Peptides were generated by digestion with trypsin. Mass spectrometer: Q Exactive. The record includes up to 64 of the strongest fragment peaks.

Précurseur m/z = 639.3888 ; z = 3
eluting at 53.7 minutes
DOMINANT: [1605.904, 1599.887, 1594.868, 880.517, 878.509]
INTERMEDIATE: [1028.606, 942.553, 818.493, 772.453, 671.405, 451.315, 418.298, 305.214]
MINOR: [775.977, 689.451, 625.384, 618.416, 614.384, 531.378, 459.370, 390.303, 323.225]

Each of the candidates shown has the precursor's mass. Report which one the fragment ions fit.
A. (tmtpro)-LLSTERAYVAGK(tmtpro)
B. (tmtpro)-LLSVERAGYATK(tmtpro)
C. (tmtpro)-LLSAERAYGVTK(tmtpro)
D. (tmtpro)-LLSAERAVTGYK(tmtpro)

(tmtpro)-LLSAERAVTGYK(tmtpro), option D. b and y ions that find a matching peak: 4 for A, 4 for B, 7 for C and 10 for D.

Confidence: confident, 99%
Fragment annotation:
y(1)+	451.32
y(2)+	614.38
y(3)+	671.41
y(4)+	772.45
y(6)+	942.55
b(1)+	418.30
b(2)+	531.38
b(3)+	618.42
b(4)+	689.45
b(5)+	818.49
b(7)-NH3+	1028.61
a(1)+	390.30
tag ion	305.21